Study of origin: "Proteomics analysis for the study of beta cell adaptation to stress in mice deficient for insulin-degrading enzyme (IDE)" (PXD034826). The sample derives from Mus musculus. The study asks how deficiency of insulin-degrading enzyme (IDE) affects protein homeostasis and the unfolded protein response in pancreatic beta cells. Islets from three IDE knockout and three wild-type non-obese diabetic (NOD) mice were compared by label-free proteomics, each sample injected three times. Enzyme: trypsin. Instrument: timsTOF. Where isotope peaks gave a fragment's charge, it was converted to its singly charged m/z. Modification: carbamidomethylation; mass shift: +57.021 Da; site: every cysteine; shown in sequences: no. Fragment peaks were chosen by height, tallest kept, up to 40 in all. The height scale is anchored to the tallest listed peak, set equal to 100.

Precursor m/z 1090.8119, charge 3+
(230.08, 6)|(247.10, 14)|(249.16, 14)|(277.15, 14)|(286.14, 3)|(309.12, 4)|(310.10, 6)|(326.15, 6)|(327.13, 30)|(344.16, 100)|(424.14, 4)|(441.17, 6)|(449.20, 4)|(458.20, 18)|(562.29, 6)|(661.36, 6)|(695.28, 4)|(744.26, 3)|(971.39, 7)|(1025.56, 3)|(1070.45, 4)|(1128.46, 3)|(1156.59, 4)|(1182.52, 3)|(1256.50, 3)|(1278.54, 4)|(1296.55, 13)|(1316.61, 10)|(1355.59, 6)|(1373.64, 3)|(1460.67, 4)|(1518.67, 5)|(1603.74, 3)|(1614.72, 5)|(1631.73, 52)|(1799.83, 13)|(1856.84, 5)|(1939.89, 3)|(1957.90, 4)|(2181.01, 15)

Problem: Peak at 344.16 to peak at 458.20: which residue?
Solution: For a gap of 114.04, the match is asparagine (N), with residue mass 114.04.

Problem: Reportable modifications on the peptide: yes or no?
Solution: No reportable modification.

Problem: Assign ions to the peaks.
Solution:
y2-NH3	230.08
y2	247.10
a2	249.16
b2	277.15
internal VDA	286.14
y3-H2O	326.15
y3-NH3	327.13
y3	344.16
y4-NH3	441.17
internal YVDA	449.20
y4	458.20
b5	562.29
b6	661.36
b10	1156.59
b11	1316.61
b12	1373.64
b13	1460.67
a15	1603.74
b15	1631.73
b17	1799.83
b18	1856.84
b19-H2O	1939.89
b19	1957.90

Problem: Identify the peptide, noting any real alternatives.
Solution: IYVDAVINHMCGSGNPAGTSSTCGSYLNPNN
Match confidence: 0.99

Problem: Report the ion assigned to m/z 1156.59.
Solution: The ion at m/z 1156.59 is b10, corresponding to the first 10 residues (IYVDAVINHM), charge 1+.

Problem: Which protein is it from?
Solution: alpha-amylase (Q61297), residues 108 to 138.

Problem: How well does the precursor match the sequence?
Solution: The deviation from the calculated m/z of 1090.8131 is -1.1 ppm.

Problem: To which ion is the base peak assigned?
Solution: Peak at m/z 344.16, assigned y3: the last 3 residues (PNN), charge 1+.